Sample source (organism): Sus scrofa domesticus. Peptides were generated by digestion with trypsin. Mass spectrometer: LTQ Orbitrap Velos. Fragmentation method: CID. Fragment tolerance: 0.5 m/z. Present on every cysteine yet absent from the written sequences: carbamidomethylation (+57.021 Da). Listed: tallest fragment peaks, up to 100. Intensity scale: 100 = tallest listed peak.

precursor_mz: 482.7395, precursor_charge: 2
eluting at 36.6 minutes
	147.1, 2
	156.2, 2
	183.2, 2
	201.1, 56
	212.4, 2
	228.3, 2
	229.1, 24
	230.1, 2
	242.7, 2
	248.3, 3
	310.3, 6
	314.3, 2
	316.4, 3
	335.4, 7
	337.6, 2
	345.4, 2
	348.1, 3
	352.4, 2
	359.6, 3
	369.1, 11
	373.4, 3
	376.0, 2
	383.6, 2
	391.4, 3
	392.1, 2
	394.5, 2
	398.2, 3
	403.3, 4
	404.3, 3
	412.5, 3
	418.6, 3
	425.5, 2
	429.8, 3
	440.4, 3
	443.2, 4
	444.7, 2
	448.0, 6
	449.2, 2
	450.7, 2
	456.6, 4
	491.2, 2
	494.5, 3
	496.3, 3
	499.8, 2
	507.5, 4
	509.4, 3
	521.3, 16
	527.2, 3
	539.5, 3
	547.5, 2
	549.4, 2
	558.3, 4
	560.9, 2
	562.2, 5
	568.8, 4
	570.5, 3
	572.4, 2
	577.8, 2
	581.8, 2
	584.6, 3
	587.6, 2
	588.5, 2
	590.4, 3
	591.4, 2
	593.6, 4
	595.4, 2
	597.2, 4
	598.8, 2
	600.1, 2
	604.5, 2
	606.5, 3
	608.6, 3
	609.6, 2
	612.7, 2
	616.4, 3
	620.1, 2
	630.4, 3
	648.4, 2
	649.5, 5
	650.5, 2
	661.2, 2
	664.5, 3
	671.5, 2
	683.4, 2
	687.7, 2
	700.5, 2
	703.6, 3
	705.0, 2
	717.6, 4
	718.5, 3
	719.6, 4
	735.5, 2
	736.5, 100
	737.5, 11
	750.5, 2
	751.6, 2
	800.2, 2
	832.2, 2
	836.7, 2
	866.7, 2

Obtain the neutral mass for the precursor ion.
963.464 Da, where the mass equals 2 times (m/z − 1.00728).

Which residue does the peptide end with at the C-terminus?
Lysine (K)

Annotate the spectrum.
{"201.1": "a(2)", "229.1": "b(2)", "248.3": "y(2)", "335.4": "y(3)", "369.1": "y(6) 2+", "521.3": "y(4)", "630.4": "b(5)", "649.5": "y(5)", "650.5": "y(5) 13C", "736.5": "y(6)", "737.5": "y(6) 13C"}

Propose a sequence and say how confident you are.
DISQWSTK (prob. 99%)

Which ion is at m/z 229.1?
m/z 229.1 corresponds to b(2), i.e. the first 2 residues (DI), charge 1+.

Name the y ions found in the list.
y2, y3, y4, y5 and y6.

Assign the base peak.
The peak at m/z 736.5 belongs to y(6), i.e. the last 6 residues (SQWSTK), charge 1+.